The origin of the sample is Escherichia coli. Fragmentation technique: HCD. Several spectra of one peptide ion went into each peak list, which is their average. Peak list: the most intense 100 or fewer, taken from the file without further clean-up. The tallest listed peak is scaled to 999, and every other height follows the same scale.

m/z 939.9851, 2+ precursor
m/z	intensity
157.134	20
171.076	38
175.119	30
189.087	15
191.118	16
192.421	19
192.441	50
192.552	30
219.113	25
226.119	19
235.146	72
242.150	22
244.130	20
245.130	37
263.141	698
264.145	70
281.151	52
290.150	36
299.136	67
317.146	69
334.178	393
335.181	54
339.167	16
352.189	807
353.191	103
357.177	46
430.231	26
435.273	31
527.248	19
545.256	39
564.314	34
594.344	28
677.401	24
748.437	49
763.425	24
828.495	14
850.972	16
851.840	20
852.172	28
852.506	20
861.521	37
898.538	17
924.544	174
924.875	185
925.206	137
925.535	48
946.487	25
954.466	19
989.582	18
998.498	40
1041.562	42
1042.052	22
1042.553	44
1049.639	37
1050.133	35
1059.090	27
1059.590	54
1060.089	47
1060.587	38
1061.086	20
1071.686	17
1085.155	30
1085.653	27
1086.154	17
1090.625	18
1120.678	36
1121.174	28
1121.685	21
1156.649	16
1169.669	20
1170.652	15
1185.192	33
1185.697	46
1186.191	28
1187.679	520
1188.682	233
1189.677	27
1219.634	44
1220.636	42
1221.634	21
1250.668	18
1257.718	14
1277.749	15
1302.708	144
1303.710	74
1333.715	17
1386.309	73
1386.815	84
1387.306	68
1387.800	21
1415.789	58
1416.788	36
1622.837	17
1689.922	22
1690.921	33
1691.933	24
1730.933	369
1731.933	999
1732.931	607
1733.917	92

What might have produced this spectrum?
M(ox)STQLDPTQLAIEFLR
Chance of being right: 0.99
Lower-ranked matches: none found

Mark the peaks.
y1 175.119; y3 435.273; y4 564.314; y5 677.401; y6 748.437; y7 861.521; y8 989.582; y9 1090.625; y10 1187.679; y10^2 594.344; y11 1302.708; y12 1415.789; y15 1731.933; y10-18 1169.669; y10-17 1170.652; y13-18^2 763.425; b2-64 171.076; b9-64 954.466; int. STQ-18 299.136; int. STQ 317.146; int. QLD 357.177; int. STQL 430.231; y10 isotope 1188.682; y10 2nd isotope 1189.677; y11 isotope 1303.710; y12 isotope 1416.788; y15 isotope 1732.931; y15 2nd isotope 1733.917

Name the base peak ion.
m/z 1731.933 is assigned as y15, that is, the last 15 residues (STQLDPTQLAIEFLR), charge 1+.